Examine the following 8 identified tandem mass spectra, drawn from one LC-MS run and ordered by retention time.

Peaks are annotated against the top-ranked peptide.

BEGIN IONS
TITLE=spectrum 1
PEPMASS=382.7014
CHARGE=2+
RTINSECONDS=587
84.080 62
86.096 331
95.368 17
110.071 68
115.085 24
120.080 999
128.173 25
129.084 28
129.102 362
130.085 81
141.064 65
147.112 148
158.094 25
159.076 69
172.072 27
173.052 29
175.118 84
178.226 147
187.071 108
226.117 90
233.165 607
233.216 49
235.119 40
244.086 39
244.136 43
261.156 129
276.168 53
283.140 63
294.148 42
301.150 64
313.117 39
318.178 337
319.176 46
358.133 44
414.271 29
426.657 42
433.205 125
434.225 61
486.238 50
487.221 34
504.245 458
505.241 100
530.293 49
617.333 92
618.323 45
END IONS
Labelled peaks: 84.080 = K-NH3 immonium | 86.096 = L/I immonium | 120.080 = F immonium | 129.102 = y1-H2O+ | 130.085 = y1-NH3+ | 147.112 = y1+ | 159.076 = int AD-CO | 172.072 = int GN | 187.071 = int AD | 233.165 = a2+ | 261.156 = b2+ | 301.150 = y3-NH3+ | 318.178 = y3+ | 358.133 = int ADGN | 433.205 = y4+ | 486.238 = b5-H2O+ | 487.221 = y5-NH3+ | 504.245 = b5+ | 617.333 = y6+
Assignment: FIADGNK
Est. probability: 99%
Chemical formula: C34H53N9O11
Backbone bonds with an ion: 6 of 6

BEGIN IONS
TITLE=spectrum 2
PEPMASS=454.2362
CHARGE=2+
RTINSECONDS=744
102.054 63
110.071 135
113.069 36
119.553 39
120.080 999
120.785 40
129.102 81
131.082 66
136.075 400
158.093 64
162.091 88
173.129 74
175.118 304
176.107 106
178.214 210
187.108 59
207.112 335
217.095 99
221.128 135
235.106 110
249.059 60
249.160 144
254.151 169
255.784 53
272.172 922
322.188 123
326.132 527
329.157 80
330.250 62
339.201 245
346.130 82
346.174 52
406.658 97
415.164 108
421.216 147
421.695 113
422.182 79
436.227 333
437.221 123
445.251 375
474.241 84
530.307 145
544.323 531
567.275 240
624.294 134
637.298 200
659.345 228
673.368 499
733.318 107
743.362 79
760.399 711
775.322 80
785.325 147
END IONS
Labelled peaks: 102.054 = E immonium | 120.080 = F immonium | 158.093 = y1-NH3+ | 175.118 = y1+ | 207.112 = a2+ | 217.095 = b2-H2O+ | 235.106 = b2+ | 329.157 = y3-NH3+ | 445.251 = y4+ | 544.323 = y5+ | 673.368 = y6+ | 743.362 = y7-NH3+ | 760.399 = y7+
Assignment: FSEVVNGR
Est. probability: 98%
Chemical formula: C39H62N12O13
Backbone bonds with an ion: 5 of 7

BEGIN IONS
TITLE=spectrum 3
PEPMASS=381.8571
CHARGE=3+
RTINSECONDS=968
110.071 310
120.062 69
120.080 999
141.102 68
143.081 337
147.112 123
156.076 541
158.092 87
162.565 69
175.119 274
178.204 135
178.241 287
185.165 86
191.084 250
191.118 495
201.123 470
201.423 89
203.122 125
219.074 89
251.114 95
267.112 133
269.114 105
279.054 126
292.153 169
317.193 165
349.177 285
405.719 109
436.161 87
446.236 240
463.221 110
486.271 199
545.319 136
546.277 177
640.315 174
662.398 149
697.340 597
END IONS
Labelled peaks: 110.071 = H immonium | 120.080 = F immonium | 143.081 = int AA | 158.092 = y1-NH3+ | 175.119 = y1+ | 191.118 = a2+ | 292.153 = y5++ | 317.193 = y3+ | 349.177 = y7++ | 405.719 = y8++ | 446.236 = y4+ | 463.221 = y9++ | 640.315 = y6+ | 697.340 = y7+
Assignment: AFDLGGHEAAR
Est. probability: 99%
Chemical formula: C49H74N16O16
Backbone bonds with an ion: 8 of 10

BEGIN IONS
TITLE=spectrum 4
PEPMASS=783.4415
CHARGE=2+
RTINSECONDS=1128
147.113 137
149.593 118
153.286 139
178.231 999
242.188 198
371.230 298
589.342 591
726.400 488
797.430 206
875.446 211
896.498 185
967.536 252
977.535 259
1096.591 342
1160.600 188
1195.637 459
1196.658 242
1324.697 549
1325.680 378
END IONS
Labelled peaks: 147.113 = y1+ | 242.188 = b2+ | 371.230 = b3+ | 589.342 = y5+ | 726.400 = y6+ | 797.430 = y7+ | 896.498 = y8+ | 967.536 = y9+ | 977.535 = b9+ | 1096.591 = y10+ | 1195.637 = y11+ | 1324.697 = y12+
Assignment: LKEVEAVAHPIMTK
Est. probability: 99%
Chemical formula: C70H120N18O20S
Backbone bonds with an ion: 9 of 13

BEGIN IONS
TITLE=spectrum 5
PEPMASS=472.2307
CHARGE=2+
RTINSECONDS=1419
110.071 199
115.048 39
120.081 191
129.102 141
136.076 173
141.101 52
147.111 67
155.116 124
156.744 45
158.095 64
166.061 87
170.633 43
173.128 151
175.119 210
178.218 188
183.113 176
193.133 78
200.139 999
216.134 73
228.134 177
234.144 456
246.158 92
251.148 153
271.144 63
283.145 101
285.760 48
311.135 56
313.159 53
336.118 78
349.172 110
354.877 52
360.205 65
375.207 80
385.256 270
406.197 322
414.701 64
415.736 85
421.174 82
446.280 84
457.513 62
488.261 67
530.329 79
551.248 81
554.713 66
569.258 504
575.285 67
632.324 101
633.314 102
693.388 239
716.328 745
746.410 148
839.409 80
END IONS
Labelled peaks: 120.081 = F immonium | 129.102 = y1-H2O+ | 136.076 = Y immonium | 147.111 = y1+ | 200.139 = a2+ | 216.134 = y2-H2O+ | 228.134 = b2+ | 234.144 = y2+ | 336.118 = int YGD | 349.172 = y3+ | 375.207 = b3+ | 406.197 = y4+ | 551.248 = y5-H2O+ | 569.258 = y5+ | 716.328 = y6+
Assignment: NLFYGDSK
Est. probability: 99%
Chemical formula: C43H62N10O14
Backbone bonds with an ion: 6 of 7

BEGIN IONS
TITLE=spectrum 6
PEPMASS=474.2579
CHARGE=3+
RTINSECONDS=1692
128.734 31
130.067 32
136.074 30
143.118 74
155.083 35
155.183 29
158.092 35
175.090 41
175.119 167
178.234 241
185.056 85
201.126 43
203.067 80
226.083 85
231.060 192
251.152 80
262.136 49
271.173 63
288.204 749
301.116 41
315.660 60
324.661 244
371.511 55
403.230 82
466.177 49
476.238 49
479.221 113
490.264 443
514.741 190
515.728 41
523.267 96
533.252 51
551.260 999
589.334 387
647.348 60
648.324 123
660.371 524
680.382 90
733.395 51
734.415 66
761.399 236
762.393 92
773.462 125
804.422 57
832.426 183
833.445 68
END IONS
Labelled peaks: 155.083 = int GP | 158.092 = y1-NH3+ | 175.119 = y1+ | 185.056 = int SD-H2O | 203.067 = int SD | 251.152 = b2+ | 271.173 = y2-NH3+ | 288.204 = y2+ | 301.116 = int GADG | 315.660 = b7-H2O++ | 324.661 = b7++ | 403.230 = y3+ | 490.264 = y4+ | 523.267 = a6+ | 533.252 = b6-H2O+ | 551.260 = b6+ | 589.334 = y5+ | 660.371 = y6+ | 761.399 = b8+ | 773.462 = y7+ | 832.426 = b9+
Assignment: IHGADGPLAVSDLR
Est. probability: 99%
Chemical formula: C61H101N19O20
Backbone bonds with an ion: 9 of 13

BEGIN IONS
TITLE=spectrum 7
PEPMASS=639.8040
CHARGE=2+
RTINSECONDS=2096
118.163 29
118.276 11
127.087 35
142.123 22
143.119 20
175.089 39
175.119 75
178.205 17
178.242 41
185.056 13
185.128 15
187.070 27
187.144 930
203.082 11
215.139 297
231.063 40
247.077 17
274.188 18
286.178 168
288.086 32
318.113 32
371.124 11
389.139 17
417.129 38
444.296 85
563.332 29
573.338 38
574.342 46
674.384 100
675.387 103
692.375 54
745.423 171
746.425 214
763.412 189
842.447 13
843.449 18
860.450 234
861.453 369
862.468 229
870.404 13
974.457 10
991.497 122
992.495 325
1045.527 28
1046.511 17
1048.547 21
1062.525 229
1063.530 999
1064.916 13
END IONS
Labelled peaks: 175.119 = y1+ | 231.063 = b2+ | 288.086 = b3+ | 417.129 = b4+ | 563.332 = y4+ | 692.375 = y5+ | 763.412 = y6+ | 1048.547 = y9+
Assignment: DDGEVAEQFIR
Est. probability: 90%
Chemical formula: C54H83N15O21
Backbone bonds with an ion: 7 of 10

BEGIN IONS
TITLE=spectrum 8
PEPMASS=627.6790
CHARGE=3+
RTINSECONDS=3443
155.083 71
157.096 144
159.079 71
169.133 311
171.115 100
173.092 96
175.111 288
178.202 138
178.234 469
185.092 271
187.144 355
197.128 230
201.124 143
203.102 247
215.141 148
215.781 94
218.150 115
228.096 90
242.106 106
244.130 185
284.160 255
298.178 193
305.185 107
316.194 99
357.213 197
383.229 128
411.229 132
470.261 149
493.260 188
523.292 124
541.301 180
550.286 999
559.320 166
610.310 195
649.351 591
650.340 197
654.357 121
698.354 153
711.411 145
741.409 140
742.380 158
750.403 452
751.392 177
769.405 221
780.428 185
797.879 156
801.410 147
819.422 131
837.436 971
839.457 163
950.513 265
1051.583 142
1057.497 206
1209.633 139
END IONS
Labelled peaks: 155.083 = int TA-H2O | 157.096 = int VG | 159.079 = int SA | 173.092 = int TA | 175.111 = a2+ | 185.092 = b2-H2O+ | 187.144 = int TL-CO | 197.128 = int TL-H2O | 201.124 = y2-NH3+ | 203.102 = b2+ | 215.141 = int TL | 218.150 = y2+ | 244.130 = int TAA | 298.178 = b3-H2O+ | 305.185 = y3+ | 357.213 = int LTAA | 470.261 = b5-H2O+ | 493.260 = y5+ | 541.301 = b6-H2O+ | 550.286 = y6+ | 649.351 = y7+ | 741.409 = b8-H2O+ | 750.403 = y8+ | 819.422 = y9-H2O+ | 837.436 = y9+ | 950.513 = y10+ | 1051.583 = y11+ | 1209.633 = y13+
Assignment: TTLTAAISATLSTVGSTSAK
Est. probability: 99%
Chemical formula: C79H141N21O31
Backbone bonds with an ion: 11 of 19

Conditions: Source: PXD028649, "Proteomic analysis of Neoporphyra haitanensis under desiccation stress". The sample was obtained from Pyropia haitanensis. Conditions of this sample: material: thalli; treatment: desiccation to 5% relative water content. Peptides were generated by digestion with trypsin. The measurements used Orbitrap Fusion Lumos as the mass spectrometer and HCD for fragmentation.